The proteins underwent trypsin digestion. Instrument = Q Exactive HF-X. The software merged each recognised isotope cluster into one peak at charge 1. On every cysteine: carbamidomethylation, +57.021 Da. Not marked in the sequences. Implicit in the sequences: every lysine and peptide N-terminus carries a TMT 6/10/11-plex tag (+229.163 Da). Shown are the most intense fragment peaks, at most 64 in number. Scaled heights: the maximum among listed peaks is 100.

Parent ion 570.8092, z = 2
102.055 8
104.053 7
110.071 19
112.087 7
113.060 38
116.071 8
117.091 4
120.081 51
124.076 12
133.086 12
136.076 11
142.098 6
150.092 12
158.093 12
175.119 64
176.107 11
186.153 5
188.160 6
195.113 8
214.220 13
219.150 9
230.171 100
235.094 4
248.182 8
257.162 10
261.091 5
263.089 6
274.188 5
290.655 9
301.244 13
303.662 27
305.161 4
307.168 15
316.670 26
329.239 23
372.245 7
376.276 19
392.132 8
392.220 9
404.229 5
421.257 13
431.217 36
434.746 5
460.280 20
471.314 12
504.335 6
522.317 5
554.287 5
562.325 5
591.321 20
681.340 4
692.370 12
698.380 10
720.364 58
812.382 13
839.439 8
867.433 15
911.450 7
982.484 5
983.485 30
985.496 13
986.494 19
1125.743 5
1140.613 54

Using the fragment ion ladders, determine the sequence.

Converting the precursor at m/z 570.8092 (2+) to neutral mass gives 1139.604 Da.

Starting from water plus a proton (19.018), the y series reads from the C-terminus:
y1 175.119: +156.101 = R
y2 274.188: +99.069 = V
y3 421.257: +147.069 = F
y5 681.340: +260.083 = maybe E + M; order not shown
y6 812.382: +131.042 = M
How far from the last y ion to MH+? 328.23 = V with the terminal +229.16

Start at 1.007 (a proton) and follow the b series from the N-terminus:
b1 329.239: +328.232 = V with the terminal +229.16
b2 460.280: +131.041 = M
b3 591.321: +131.041 = M
b4 720.364: +129.043 = E
b5 867.433: +147.069 = F
MH+ minus water minus the last b ion: 255.17 = maybe R + V; order not shown

The matching peptide is VMMEFVR; 1139.603 Da is its calculated mass.

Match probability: 0.98
Labelled peaks:
175.119  y1
274.188  y2
421.257  y3
681.340  y5
812.382  y6
329.239  b1
460.280  b2
591.321  b3
720.364  b4
867.433  b5
158.093  y1-NH3
257.162  y2-NH3
404.229  y3-NH3
301.244  a1
692.370  a4
839.439  a5
1140.613  precursor
392.132  int MME
102.055  immonium E
104.053  immonium M
112.087  immonium R-NH3
120.081  immonium F
230.171  cleaved tag